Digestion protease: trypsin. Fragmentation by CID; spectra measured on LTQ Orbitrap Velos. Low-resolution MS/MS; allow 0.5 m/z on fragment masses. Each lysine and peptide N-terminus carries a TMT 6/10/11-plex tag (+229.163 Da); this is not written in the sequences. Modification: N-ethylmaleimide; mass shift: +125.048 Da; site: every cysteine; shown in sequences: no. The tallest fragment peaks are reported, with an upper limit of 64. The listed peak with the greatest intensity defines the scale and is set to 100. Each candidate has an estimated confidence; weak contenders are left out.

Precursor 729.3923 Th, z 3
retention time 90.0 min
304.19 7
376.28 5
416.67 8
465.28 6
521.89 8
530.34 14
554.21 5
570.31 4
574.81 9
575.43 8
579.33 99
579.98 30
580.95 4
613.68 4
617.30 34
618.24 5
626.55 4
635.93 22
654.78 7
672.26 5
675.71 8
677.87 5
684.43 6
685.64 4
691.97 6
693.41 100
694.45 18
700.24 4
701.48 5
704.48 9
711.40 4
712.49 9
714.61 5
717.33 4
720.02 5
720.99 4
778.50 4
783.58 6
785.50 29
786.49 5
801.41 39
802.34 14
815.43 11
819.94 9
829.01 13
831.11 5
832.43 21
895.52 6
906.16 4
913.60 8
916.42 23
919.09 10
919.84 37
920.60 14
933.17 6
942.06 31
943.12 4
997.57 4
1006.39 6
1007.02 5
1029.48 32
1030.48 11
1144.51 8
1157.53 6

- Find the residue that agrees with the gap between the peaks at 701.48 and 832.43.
  That is a gap of 130.95, so it matches methionine (M) (residue mass 131.04).

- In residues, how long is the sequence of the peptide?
  It contains 17 residues.

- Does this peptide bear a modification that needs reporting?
  None to report.

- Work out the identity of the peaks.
  304.19: y2 +ER
530.34: y4 +PE
617.30: y5 +S
801.41: y7 +AL
916.42: y8 +D
1029.48: y9 +L
1144.51: y10 +D
677.87: y12^2+ +PL
701.48: b4
832.43: b5 +M
465.28: b6^2+ +P
521.89: b7^2+ +L
1157.53: b8 +D
579.33: b8^2+
635.93: b9^2+ +L
693.41: b10^2+ +D
785.50: b12^2+ +AL
829.01: b13^2+ +S
942.06: b15^2+ +PE
815.43: b5-NH3
819.94: b13-H2O^2+
618.24: y5 13C
802.34: y7 13C
1030.48: y9 13C

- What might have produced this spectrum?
  RMLAMPLDLDALSPEER
Probability correct: 99%
Next best: n/a

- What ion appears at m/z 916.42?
  m/z 916.42 corresponds to y8, i.e. the last 8 residues (DALSPEER), charge 1+.

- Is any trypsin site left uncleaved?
  Yes: after R1 (1 in all).